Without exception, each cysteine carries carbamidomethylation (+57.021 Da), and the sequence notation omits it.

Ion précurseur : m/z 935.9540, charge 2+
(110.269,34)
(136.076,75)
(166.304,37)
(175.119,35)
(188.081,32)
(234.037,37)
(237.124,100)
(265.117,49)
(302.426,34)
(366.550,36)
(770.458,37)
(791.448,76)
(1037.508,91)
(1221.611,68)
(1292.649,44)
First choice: TYADQAALMDGVFELAR
Conf.: probable, 90%
PTMs: none
Chemical formula: C82H127N21O27S
Error: +0.2 ppm
Neutral mass: 1869.893 Da
Stretches of unproven order: T1-Y2, A3-Q5, A7-L8, M9-D10, G11-A16
Assigned peaks:
| m/z | ion |
|---|---|
| 175.12 | y1 |
| 791.45 | y7 |
| 1037.51 | y9 |
| 1221.61 | y11 |
| 1292.65 | y12 |
| 265.12 | b2 |
| 237.12 | a2 |
| 136.08 | Imm-Y |

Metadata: enzyme=trypsin. The instrument was Orbitrap Fusion. Charge deconvolution was applied to those fragments whose charge was readable.